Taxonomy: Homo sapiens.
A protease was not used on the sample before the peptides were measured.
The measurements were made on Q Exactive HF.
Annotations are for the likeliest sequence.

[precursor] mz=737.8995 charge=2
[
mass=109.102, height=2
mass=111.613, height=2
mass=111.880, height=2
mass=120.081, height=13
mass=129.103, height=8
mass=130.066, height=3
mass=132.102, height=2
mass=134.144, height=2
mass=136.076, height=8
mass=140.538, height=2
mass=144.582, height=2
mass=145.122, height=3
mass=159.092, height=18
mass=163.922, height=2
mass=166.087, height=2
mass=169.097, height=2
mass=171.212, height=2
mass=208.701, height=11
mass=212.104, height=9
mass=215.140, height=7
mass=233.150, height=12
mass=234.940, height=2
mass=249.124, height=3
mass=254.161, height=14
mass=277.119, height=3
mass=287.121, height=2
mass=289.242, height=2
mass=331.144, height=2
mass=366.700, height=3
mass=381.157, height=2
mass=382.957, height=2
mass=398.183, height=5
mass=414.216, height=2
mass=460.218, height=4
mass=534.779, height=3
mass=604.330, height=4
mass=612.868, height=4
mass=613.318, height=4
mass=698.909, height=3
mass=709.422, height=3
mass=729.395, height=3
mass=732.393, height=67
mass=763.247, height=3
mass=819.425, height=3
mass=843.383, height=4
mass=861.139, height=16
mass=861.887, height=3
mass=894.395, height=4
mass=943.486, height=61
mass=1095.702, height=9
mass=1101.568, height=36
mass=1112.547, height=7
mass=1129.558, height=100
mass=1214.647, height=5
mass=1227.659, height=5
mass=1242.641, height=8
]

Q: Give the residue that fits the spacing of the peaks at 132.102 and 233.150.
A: The residue mass of threonine (T) is 101.048, which matches the gap of 101.048.

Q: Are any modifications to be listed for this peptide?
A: Modifications to report: none.

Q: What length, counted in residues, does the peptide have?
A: Peptide length = 12 residues.

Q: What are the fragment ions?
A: 132.10 = y1 +L; 233.15 = y2 +T; 254.16 = b2 +RP; 604.33 = b5 +HNV; 732.39 = b6 +Q; 366.70 = b6++; 943.49 = b8 +PN; 1129.56 = b9 +W; 1242.64 = b10 +I; 215.14 = y2-H2O; 1112.55 = b9-NH3; 613.32 = b10-NH3++; 1101.57 = a9; 1214.65 = a10; 729.40 = prec-NH3++; 212.10 = internal PN; 398.18 = internal PNW; 414.22 = internal NWI; 159.09 = imm. W

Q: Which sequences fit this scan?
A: RPHNVQPNWITL, 99%

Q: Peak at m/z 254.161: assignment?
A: Ion: b2. m/z: 254.161. Corresponds to the first 2 residues (RP), charge 1+.